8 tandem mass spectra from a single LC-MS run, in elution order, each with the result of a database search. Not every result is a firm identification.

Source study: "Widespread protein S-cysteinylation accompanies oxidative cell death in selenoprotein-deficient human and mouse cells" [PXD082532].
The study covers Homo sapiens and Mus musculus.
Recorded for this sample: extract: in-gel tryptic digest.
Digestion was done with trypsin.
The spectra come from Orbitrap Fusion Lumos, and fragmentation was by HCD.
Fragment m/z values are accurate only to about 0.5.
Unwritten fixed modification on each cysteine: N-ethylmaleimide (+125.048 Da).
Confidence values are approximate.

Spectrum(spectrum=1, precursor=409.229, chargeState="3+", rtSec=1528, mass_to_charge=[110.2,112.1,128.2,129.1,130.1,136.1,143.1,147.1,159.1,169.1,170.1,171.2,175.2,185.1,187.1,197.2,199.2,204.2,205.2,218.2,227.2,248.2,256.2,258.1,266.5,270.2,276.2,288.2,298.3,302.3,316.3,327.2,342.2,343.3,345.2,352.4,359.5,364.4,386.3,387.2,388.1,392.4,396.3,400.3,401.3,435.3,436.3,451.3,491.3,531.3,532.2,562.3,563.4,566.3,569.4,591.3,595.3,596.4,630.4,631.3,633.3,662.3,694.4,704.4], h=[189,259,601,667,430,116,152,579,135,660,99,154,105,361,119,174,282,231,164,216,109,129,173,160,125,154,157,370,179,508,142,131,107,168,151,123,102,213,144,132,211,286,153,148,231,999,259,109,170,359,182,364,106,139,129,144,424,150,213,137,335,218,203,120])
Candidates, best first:
1. (+42.01)-RVHPVSTM(+15.99)IK (fairly confident, 85%)
Matched intensity: 35%
Protein match: L-lactate dehydrogenase A chain (LDHA, P00338)
Peaks accounted for:
ion	m/z
b3	435.3
y1-H2O	129.1
y1	147.1
y5	595.3
b9-H2O^2	531.3
b1	199.2
b3 M+1	436.3
b3^2	218.2
y6	694.4
imm H	110.2
b2 or y5^2	298.3
y4-NH3	491.3
a1	171.2
a2	270.2
y7^2	396.3
y5 M+1	596.4
b5^2	316.3

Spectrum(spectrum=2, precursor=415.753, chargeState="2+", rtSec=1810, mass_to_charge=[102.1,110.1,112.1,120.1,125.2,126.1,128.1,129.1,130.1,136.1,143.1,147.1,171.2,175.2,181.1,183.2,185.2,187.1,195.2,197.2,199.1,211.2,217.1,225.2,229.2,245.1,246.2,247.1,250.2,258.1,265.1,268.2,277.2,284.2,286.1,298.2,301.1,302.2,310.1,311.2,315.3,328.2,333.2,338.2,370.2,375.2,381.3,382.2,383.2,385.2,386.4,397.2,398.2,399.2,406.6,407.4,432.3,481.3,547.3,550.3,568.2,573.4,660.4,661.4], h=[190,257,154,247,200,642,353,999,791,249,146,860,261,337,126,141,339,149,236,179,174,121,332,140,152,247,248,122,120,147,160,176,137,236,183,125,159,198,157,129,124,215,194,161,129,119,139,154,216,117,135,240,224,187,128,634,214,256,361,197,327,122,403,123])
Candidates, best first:
1. (+42.01)-KLDVSVK (fairly confident, 90%)
Matched intensity: 34%
Peaks accounted for:
ion	m/z
y1-H2O	129.1
y1	147.1
y6	660.4
y5	547.3
y4^2	217.1
b1	171.2
b4-NH3	481.3
y2	246.2
b2	284.2
y4	432.3
y3	333.2
b3	399.2
b3-NH3	382.2
y2-NH3	229.2
a1	143.1
b3-H2O	381.3
y6 M+1	661.4

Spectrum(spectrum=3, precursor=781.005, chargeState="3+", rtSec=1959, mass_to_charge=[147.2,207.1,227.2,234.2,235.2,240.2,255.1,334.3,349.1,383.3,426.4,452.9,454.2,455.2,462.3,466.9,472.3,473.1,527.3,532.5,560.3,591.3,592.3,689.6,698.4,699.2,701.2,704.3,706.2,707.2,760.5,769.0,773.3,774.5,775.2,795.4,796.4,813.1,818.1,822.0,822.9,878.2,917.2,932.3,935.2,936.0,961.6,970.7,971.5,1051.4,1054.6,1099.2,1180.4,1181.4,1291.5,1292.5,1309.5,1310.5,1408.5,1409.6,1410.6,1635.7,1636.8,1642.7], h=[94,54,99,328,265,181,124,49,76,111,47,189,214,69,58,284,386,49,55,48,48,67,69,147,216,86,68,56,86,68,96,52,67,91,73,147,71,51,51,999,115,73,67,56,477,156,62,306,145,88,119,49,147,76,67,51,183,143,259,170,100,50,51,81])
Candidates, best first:
1. (+43.01)-TEKAPEPHVEEDDDDELDSK (leaning, 75%)
Peaks accounted for:
ion	m/z
y14^2	822.0
y16^2	935.2
y2	234.2
y17^2	970.7
y12	1408.5
y11	1309.5
y12 M+1	1409.6
y10	1180.4
y11 M+1	1310.5
b18^2	1054.6
y1	147.2
y9	1051.4
y6	706.2
y14	1642.7
y3	349.1
y10 M+1	1181.4
parent-H2O^3	775.2
b7	796.4
y13^2	773.3
y11-H2O	1291.5
y17-H2O^2	961.6
y4	462.3
y11-H2O M+1	1292.5
b14 M+1	1636.8
b14	1635.7
y19^2	1099.2

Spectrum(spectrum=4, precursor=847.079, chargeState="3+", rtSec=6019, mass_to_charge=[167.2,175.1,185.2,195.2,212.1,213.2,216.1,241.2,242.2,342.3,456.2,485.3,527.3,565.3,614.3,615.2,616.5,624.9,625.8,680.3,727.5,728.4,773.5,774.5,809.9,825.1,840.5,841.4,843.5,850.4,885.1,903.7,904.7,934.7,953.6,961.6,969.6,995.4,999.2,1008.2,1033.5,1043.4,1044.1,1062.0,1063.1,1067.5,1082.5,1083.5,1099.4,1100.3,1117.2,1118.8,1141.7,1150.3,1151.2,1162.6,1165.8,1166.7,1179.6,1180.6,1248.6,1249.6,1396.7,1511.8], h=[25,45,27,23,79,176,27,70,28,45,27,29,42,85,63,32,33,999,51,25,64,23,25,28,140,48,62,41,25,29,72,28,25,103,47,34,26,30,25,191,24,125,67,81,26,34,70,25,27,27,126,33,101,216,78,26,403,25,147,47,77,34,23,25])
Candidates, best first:
1. (+42.01)-VVTNYNSAHDQNSNLLIEYFR (fairly confident, 85%)
Matched intensity: 23%
Peaks accounted for:
ion	m/z
y19^2	1150.3
a2	213.2
b2	241.2
y5	727.5
y4	614.3
y6	840.5
y13^2	825.1
y7	953.6
b3	342.3
y1	175.1
y6 M+1	841.4
y8	1067.5
y4 M+1	615.2
y3	485.3
b15^2	850.4
b4	456.2
y12	1511.8
y5 M+1	728.4
y11	1396.7

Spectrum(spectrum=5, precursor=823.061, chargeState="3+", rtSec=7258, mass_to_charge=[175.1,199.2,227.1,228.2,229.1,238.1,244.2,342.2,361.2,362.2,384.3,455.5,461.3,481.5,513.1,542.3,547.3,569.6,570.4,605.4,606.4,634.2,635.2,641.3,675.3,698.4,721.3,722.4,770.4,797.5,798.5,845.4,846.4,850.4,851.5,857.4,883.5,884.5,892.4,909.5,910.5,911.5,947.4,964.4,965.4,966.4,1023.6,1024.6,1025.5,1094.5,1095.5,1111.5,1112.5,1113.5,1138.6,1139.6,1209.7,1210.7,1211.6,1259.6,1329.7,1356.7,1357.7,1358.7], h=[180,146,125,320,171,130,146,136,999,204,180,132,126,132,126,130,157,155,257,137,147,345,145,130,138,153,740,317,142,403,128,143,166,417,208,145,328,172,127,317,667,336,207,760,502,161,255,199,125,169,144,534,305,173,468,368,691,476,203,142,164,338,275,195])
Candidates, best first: no reliable match

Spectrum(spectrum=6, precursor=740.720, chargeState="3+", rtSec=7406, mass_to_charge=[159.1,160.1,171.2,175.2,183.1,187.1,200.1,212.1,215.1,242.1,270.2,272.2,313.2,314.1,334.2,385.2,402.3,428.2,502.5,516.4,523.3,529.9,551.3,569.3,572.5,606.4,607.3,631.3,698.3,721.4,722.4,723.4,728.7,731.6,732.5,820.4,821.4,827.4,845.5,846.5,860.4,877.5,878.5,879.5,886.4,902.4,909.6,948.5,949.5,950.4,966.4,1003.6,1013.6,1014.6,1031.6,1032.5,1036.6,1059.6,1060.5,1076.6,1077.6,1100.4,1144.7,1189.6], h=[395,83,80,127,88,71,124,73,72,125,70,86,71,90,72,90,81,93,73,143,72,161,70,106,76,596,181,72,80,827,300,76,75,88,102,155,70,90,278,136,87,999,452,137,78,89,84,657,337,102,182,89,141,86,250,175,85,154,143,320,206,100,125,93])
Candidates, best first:
1. (+42.01)-VKDALEFWLQAGVDGFQVR (fairly confident, 85%)
Matched intensity: 72%
Protein match: Amino acid transporter heavy chain SLC3A2 (SLC3A2, P08195)
Peaks accounted for:
ion	m/z
y8	877.5
y6	721.4
y9	948.5
y5	606.4
y8 M+1	878.5
imm W	159.1
y9 M+1	949.5
y10	1076.6
y6 M+1	722.4
b7	845.5
b8	1031.6
y10 M+1	1077.6
y5 M+1	607.3
b8 M+1	1032.5
y10-H2O^2	529.9
y7	820.4
y10-NH3	1059.6
b8^2	516.4
b8-H2O	1013.6
b7 M+1	846.5
y1	175.2
b9	1144.7
b5	569.3
y11	1189.6
b3	385.2
b7-H2O or b15-H2O^2	827.4
y3	402.3
b6	698.3
b2	270.2
y7 M+1	821.4
b5-H2O	551.3

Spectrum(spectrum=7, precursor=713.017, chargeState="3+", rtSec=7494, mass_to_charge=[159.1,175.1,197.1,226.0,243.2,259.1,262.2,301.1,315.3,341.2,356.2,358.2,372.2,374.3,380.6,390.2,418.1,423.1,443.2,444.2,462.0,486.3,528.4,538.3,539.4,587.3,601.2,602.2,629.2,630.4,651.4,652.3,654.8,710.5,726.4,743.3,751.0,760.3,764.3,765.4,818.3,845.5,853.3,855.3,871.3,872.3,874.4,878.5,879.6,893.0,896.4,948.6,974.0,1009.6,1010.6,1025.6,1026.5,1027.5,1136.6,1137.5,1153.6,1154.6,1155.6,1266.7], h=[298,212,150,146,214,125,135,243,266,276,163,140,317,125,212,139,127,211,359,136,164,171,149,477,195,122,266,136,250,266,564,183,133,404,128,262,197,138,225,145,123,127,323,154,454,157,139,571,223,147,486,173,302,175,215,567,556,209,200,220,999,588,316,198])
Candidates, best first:
1. (+42.01)-LDDGWNQIQFNLLDFTR (leaning, 80%)
Peaks accounted for:
ion	m/z
y9	1153.6
y9 M+1	1154.6
y7	878.5
y8	1025.6
y5	651.4
y4	538.3
b7	871.3
b4	443.2
b7-H2O	853.3
b6^2	372.2
imm W	159.1
b10^2	630.4
a5	601.2
b6	743.3
b5	629.2
y6	764.3
y7 M+1	879.6
a2	243.2
y1	175.1
y3	423.1
y9-NH3	1136.6
y10	1266.7
y4 M+1	539.4
y5 M+1	652.3
b7 M+1	872.3
a3	358.2
b4 M+1	444.2
y2-NH3	259.1

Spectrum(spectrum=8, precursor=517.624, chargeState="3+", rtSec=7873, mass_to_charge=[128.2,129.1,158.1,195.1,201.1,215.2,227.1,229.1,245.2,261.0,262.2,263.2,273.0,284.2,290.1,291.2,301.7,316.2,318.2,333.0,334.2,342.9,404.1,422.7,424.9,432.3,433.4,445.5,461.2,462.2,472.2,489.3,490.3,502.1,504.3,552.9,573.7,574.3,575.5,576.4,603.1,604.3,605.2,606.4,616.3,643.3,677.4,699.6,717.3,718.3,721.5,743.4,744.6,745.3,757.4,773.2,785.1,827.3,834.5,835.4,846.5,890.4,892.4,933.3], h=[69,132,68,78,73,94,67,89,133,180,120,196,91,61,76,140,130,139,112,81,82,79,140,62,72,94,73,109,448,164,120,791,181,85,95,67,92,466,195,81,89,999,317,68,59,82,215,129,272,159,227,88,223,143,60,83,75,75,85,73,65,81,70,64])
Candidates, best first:
1. (+42.01)-TFIGIFLIDGVTGR (fairly confident, 90%)
Matched intensity: 55%
Peaks accounted for:
ion	m/z
y6	604.3
y5	489.3
b5 or y11^2	574.3
b4	461.2
y6 M+1	605.2
y7	717.3
b6	721.5
a2	263.2
y5 M+1	490.3
b4 M+1	462.2
y7 M+1	718.3
b2	291.2
b3	404.1
y3-NH3	316.2
y5^2	245.2
y5-NH3	472.2
y4	432.3
b7	834.5
y1-NH3	158.1